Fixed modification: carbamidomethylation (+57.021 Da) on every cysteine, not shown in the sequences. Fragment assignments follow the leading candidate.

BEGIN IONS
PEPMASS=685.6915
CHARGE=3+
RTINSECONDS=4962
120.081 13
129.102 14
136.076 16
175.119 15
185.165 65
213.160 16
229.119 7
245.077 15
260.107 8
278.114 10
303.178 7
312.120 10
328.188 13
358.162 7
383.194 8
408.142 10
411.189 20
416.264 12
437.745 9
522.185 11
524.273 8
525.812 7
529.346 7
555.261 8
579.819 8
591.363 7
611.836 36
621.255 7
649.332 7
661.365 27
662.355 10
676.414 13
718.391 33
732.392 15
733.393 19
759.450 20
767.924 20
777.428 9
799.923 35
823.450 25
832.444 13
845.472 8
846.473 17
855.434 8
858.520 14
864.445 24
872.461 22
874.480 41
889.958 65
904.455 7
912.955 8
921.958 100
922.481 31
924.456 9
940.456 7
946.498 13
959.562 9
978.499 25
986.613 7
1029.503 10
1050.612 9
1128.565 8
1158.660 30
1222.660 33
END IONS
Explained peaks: 120.081 immonium F, 136.076 immonium Y, 175.119 y1, 185.165 a2, 213.160 b2, 229.119 int LD, 245.077 int DE, 278.114 int YN, 303.178 y2, 328.188 b3, 358.162 int LDE, 408.142 int DEY, 416.264 y3, 522.185 int DEYN, 525.812 y8²⁺, 529.346 y4, 611.836 y10²⁺, 661.365 y11²⁺, 676.414 y5, 718.391 y12²⁺, 759.450 y6-CH4SO, 767.924 y13-CH4SO²⁺, 799.923 y13²⁺, 823.450 y6, 832.444 y14-CH4SO²⁺, 855.434 y14-H2O²⁺, 858.520 y7-CH4SO, 864.445 y14²⁺, 889.958 y15-CH4SO²⁺, 912.955 y15-H2O²⁺, 921.958 y15²⁺, 946.498 y16-CH4SO²⁺, 978.499 y16²⁺, 986.613 y8-CH4SO, 1050.612 y8, 1158.660 y10-CH4SO, 1222.660 y10
Top hit: VLDEYNVGDKVM[Oxidation]FLIQR
Assignment confidence: near certain, 99%
Other candidates: n/a
Calculated monoisotopic mass: 2054.0507 Da | Share of listed intensity explained: 70% | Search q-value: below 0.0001 | Taxon: Pisum sativum | Measured neutral mass: 2054.053 Da | Residues whose order the peaks leave open: G8-D9, K10-V11

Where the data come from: Species sampled: Lathyrus oleraceus. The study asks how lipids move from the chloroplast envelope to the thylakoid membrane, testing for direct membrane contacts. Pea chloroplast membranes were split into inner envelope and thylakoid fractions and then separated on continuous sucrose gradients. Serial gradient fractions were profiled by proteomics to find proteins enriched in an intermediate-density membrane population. The sample: material: chloroplast membrane fraction; extract: sucrose gradient membrane fraction, in-gel tryptic digest. The proteins had been digested by trypsin. Instrument | Orbitrap Eclipse.